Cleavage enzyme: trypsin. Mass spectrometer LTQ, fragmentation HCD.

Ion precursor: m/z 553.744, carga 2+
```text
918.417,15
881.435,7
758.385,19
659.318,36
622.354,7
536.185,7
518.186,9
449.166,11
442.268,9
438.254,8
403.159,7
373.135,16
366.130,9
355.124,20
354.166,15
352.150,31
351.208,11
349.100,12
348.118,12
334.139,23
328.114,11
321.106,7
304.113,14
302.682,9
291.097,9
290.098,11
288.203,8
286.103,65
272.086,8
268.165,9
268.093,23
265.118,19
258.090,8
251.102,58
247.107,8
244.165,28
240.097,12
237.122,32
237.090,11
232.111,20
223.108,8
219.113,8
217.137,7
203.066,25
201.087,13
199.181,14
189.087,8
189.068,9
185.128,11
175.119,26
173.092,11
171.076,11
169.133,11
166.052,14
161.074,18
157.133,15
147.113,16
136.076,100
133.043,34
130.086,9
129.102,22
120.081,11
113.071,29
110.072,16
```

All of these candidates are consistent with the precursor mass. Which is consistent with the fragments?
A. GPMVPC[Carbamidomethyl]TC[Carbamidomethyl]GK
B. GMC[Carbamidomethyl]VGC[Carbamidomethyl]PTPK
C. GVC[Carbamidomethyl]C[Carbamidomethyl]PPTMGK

B fits best. Matched b and y ions per candidate: 1 for A, 8 for B and 1 for C.

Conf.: 0.99
Identified fragments:
  129.102 y1-H2O
  130.086 y1-NH3
  133.043 imm(C(cam))
  147.113 y1
  161.074 a2
  189.068 b2
  244.165 y2
  321.106 a3
  349.100 b3
  442.268 y4
  659.318 y6
  758.385 y7
  918.417 y8